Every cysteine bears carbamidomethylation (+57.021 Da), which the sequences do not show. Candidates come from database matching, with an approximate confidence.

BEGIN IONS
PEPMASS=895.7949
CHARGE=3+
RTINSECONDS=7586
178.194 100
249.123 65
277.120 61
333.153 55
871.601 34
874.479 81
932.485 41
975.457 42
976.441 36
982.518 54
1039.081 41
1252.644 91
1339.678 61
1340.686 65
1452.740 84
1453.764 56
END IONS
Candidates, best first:
* FEQGFITDPVVLSPSHTVGDVLEAK	high
Chemical formula: C122H189N29O39 | Mass error: -2.6 ppm | Share of listed intensity explained: 64% | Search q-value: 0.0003 | Protein match: Inosine-5'-monophosphate dehydrogenase 1 (IMPDH1, P20839) | Residues: 110-134 | Organism: Homo sapiens | Neutral mass: 2684.363 Da | Order not fixed by the main ion series: F1-E2, Q3-I6, T7-D8, P9-V11, P14-K25
Fragment matches: y(12) 1252.644, y(13) 1339.678, y(14) 1452.740, y(17)++ 874.479, y(19)++ 982.518, b(2) 277.120, a(2) 249.123, int(QGF) 333.153, y(13) iso1 1340.686

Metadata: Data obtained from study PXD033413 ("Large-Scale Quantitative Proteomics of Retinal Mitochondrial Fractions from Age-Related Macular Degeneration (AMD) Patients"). Sampled organism(s): Homo sapiens. Recorded for this sample: material: retinal pigment epithelium, organelle-enriched fraction; clinical group: no AMD (Minnesota Grading System stage 1). The digestion used trypsin. Acquired on Orbitrap Fusion Lumos.